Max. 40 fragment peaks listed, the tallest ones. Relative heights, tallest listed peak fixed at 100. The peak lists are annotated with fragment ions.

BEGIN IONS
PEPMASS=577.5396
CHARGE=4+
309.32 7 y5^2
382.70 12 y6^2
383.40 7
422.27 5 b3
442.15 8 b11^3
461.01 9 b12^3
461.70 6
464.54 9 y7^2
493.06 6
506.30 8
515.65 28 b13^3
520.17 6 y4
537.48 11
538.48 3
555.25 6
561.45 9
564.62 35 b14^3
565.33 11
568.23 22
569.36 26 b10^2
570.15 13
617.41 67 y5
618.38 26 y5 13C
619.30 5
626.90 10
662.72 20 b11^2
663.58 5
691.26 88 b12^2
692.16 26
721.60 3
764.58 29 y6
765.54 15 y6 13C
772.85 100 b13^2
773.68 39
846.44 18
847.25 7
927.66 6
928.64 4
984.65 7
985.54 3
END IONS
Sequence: HFHIHPVLGVWGYFPDEEK
Probability: 0.90
Elemental formula: C112H151N27O27
Theoretical neutral mass: 2306.1273 Da
Precursor mass error: +0.9 ppm
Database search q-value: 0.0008
Residues the ladder does not order: H1-H3, I4-V10, D16-K19

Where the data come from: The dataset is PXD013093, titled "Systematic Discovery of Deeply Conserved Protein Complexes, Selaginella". The sample under study is from Selaginella moellendorffii. Sample conditions: run type: fraction series; material: green tissue; extract: native protein extract, size exclusion chromatography; fraction: SEC fraction 23. Protein digestion was performed with trypsin. The instrument was Orbitrap Fusion Lumos. The fragment scans are low resolution (about ±0.5 m/z).